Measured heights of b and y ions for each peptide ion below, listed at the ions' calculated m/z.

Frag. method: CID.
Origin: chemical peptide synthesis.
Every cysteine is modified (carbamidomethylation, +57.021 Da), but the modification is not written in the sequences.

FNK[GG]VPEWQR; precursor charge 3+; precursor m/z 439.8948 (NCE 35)
245.1321/3.0 y3++;
262.1186/6.0 b2+;
302.1661/18.0 b4++;
303.1775/2.0 y2+;
350.6925/2.0 b5++;
358.1797/100.0 y5++;
407.7140/4.0 y6++;
415.2138/6.0 b6++;
489.2568/11.0 y3+;
504.2565/3.0 b3+;
508.2534/1.0 b7++;
528.7829/11.0 y7++;
585.8044/6.0 y8++;
603.3250/34.0 b4+;
618.2994/5.0 y4+;
715.3522/28.0 y5+

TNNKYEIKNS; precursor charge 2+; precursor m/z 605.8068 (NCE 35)
216.0979/10.2 b2+;
220.0928/13.6 y2+;
330.1408/13.6 b3+;
348.1878/37.3 y3+;
375.6745/6.8 b6++;
377.1925/3.4 y6++;
432.2165/3.4 b7++;
441.2400/8.5 y7++;
458.2358/15.3 b4+;
461.2718/47.5 y4+;
496.2640/37.3 b8++;
498.2614/13.6 y8++;
553.2855/98.3 b9++;
555.2829/11.9 y9++;
590.3144/25.4 y5+;
621.2991/10.2 b5+;
750.3417/49.1 b6+;
753.3777/35.6 y6+;
863.4258/100.0 b7+;
881.4727/11.9 y7+;
991.5208/49.1 b8+;
995.5156/16.9 y8+

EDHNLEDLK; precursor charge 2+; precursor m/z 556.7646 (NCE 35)
260.1969/100.0 y2+;
369.6563/9.5 b6++;
375.2238/9.5 y3+;
382.1357/9.5 b3+;
434.7298/47.6 y7++;
492.2433/19.0 y8++;
496.1786/4.8 b4+;
504.2664/14.3 y4+;
609.2627/14.3 b5+;
617.3505/14.3 y5+;
731.3934/23.8 y6+;
738.3053/9.5 b6+;
853.3323/71.4 b7+;
868.4523/9.5 y7+;
966.4163/14.3 b8+

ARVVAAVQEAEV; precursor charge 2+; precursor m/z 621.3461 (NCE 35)
228.1455/3.0 b2+;
247.1288/5.0 y2+;
318.1660/4.0 y3+;
327.2139/6.0 b3+;
398.2454/2.0 b8++;
426.2823/4.0 b4+;
447.2086/15.0 y4+;
462.7667/8.0 b9++;
497.3195/15.0 b5+;
498.2853/29.0 b10++;
562.8066/100.0 b11++;
568.3566/13.0 b6+;
575.2672/33.0 y5+;
585.8275/25.0 y11++;
667.4250/40.0 b7+;
674.3356/4.0 y6+;
745.3727/5.0 y7+;
795.4835/19.0 b8+;
816.4098/2.0 y8+;
915.4782/10.0 y9+;
924.5261/16.0 b9+;
995.5632/26.0 b10+;
1014.5466/4.0 y10+;
1124.6058/3.0 b11+

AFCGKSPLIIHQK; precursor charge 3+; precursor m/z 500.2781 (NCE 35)
206.6188/1.0 y3++;
219.1128/12.0 b2+;
263.1608/6.0 y4++;
275.1714/6.0 y2+;
319.7029/5.0 y5++;
374.6760/12.0 b7++;
376.2449/1.0 y6++;
379.1435/12.0 b3+;
412.2303/21.0 y3+;
424.7713/7.0 y7++;
431.2180/12.0 b8++;
436.1649/3.0 b4+;
468.2873/9.0 y8++;
487.7600/14.0 b9++;
525.3143/40.0 y4+;
532.3348/2.0 y9++;
544.3021/1.0 b10++;
560.8455/39.0 y10++;
564.2599/3.0 b5+;
612.8315/14.0 b11++;
638.3984/33.0 y5+;
640.8608/100.0 y11++;
651.2919/5.0 b6+;
676.8608/4.0 b12++;
714.3950/6.0 y12++;
751.4825/4.0 y6+;
848.5353/4.0 y7+;
861.4287/17.0 b8+;
935.5673/3.0 y8+;
974.5128/7.0 b9+;
1087.5969/2.0 b10+

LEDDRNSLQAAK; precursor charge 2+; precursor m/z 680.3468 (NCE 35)
218.1499/5.0 y2+;
243.1339/5.0 b2+;
289.1870/11.0 y3+;
358.1609/3.0 b3+;
417.2456/5.0 y4+;
444.2565/29.0 y8++;
472.2276/2.0 b8++;
473.1878/5.0 b4+;
501.7700/100.0 y9++;
530.3297/3.0 y5+;
536.2569/8.0 b9++;
559.2834/43.0 y10++;
571.7755/16.0 b10++;
607.2940/7.0 b11++;
617.3617/8.0 y6+;
623.8047/9.0 y11++;
629.2889/6.0 b5+;
731.4046/5.0 y7+;
743.3318/3.0 b6+;
830.3639/6.0 b7+;
887.5057/12.0 y8+;
943.4479/18.0 b8+;
1002.5327/3.0 y9+;
1071.5065/27.0 b9+;
1117.5596/4.0 y10+;
1142.5437/21.0 b10+;
1213.5808/32.0 b11+

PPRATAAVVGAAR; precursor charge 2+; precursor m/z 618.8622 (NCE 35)
175.1190/3.0 y1+;
195.1128/2.0 b2+;
246.1561/2.0 y2+;
286.6794/2.0 y6++;
297.6715/2.0 b6++;
317.1932/2.0 y3+;
333.1901/4.0 b7++;
351.2139/9.0 b3+;
357.7165/6.0 y8++;
374.2146/6.0 y4+;
382.7243/3.0 b8++;
408.2403/1.0 y9++;
422.2510/2.0 b4+;
432.2585/4.0 b9++;
443.7589/2.0 y10++;
460.7693/8.0 b10++;
473.2831/7.0 y5+;
496.2878/5.0 b11++;
521.8094/100.0 y11++;
523.2987/6.0 b5+;
531.8063/5.0 b12++;
570.3358/43.0 y12++;
572.3515/9.0 y6+;
594.3358/5.0 b6+;
643.3886/8.0 y7+;
665.3729/6.0 b7+;
714.4257/10.0 y8+;
764.4413/21.0 b8+;
815.4734/18.0 y9+;
863.5098/18.0 b9+;
886.5105/57.0 y10+;
920.5312/6.0 b10+;
991.5684/9.0 b11+;
1042.6116/2.0 y11+;
1062.6055/24.0 b12+

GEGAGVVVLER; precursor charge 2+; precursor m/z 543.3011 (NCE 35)
175.1190/2.0 y1+;
187.0713/7.0 b2+;
244.0928/6.0 b3+;
304.1616/12.0 y2+;
315.1299/11.0 b4+;
357.7291/2.0 y6++;
372.1514/3.0 b5+;
386.2398/2.0 y7++;
417.2456/24.0 y3+;
421.7584/7.0 y8++;
450.2691/16.0 y9++;
471.2198/25.0 b6+;
514.7904/66.0 y10++;
516.3140/81.0 y4+;
570.2882/13.0 b7+;
615.3824/100.0 y5+;
669.3566/13.0 b8+;
714.4509/15.0 y6+;
771.4723/51.0 y7+;
782.4407/8.0 b9+;
842.5094/10.0 y8+;
899.5309/19.0 y9+;
911.4833/4.0 b10+

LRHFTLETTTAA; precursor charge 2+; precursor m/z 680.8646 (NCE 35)
262.1397/2.6 y3+;
270.1924/2.6 b2+;
449.2507/2.6 b7++;
464.2351/5.1 y5+;
499.7745/5.1 b8++;
550.2984/12.8 b9++;
554.3198/10.3 b4+;
593.2777/10.3 y6+;
600.8222/46.1 b10++;
636.3408/100.0 b11++;
655.3674/10.3 b5+;
768.4515/20.5 b6+;
807.4094/2.6 y8+;
897.4941/28.2 b7+;
998.5418/12.8 b8+;
1091.5367/5.1 y10+;
1099.5895/12.8 b9+;
1200.6372/2.6 b10+